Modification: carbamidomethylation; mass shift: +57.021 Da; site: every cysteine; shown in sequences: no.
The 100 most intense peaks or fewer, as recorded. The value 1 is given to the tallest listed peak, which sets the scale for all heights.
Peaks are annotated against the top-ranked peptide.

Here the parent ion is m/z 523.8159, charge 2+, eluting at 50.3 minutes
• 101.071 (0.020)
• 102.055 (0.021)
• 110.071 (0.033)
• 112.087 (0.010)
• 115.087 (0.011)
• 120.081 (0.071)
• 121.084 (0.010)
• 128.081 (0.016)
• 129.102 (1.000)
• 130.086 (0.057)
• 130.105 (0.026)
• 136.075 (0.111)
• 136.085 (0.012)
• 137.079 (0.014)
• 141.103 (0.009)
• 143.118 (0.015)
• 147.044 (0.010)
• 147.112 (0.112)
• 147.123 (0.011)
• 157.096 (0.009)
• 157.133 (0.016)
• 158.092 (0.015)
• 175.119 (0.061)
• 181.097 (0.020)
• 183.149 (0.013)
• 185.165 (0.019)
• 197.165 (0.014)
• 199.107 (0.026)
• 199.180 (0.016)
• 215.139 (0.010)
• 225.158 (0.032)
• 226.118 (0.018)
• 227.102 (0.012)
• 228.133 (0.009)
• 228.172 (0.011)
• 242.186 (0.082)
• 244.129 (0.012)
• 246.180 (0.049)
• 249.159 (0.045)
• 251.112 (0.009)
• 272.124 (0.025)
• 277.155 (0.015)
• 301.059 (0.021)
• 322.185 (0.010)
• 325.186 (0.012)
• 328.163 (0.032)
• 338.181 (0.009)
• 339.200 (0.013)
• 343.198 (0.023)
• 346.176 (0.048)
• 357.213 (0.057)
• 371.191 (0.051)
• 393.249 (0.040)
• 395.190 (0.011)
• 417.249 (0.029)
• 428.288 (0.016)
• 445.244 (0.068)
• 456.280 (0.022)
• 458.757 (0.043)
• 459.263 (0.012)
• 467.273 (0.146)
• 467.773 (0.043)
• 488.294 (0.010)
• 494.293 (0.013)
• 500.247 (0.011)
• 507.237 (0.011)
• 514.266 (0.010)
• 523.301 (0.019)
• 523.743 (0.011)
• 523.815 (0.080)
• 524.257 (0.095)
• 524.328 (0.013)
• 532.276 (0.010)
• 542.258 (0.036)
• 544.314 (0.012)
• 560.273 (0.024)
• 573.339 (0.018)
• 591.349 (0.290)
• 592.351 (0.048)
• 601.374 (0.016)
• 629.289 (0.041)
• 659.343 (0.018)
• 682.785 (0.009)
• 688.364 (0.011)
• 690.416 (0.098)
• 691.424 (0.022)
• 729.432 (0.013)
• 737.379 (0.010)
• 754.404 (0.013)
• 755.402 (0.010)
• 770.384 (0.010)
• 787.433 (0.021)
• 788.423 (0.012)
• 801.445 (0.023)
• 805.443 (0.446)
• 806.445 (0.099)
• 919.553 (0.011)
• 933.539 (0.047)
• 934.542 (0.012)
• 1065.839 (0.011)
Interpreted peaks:
immonium F 120.081
immonium F iso1 121.084
y1-H2O 129.102
y1-NH3 130.086
y1-H2O iso1 130.105
y1 147.112
int(PT-H2O) 181.097
int(PT) 199.107
b2-NH3 225.158
y2-H2O 228.172
b2 242.186
int(KD) 244.129
y2 246.180
int(PTF-H2O) 328.163
b3-H2O 339.200
int(KDV) 343.198
int(PTF) 346.176
b3 357.213
y3 393.249
a4 428.288
int(VPTF) 445.244
b4 456.280
y8-NH3++ 458.757
y8-NH3++ iso1 459.263
y8++ 467.273
y8++ iso1 467.773
y4 494.293
precursor++ 523.815
y5-H2O 573.339
y5 591.349
y5 iso1 592.351
y6 690.416
y6 iso1 691.424
y7-H2O 787.433
y7-NH3 788.423
b7 801.445
y7 805.443
y7 iso1 806.445
y8 933.539
y8 iso1 934.542
Rank 1: LKDVPTFVK (near certain)
Mods: none; Formula: C50H83N11O13; Calculated monoisotopic mass: 1045.6172 Da; Error: +0.1 ppm; Backbone bonds with an ion: 8 of 8; Precursor neutral mass: 1045.617 Da

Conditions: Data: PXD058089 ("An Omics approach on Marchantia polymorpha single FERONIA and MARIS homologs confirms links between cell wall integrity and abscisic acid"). The biological material was derived from Marchantia polymorpha. Experimental condition: run type: fraction series; material: thallus with rhizoids; pooled conditions: Tak-1, Tak-2, Mpfer-1, Mpmri-1; extract: strong cation exchange fractionation; fraction: SCX fraction 8. Proteolysis was carried out with trypsin. Instrument: Q Exactive Plus (fragmentation by HCD).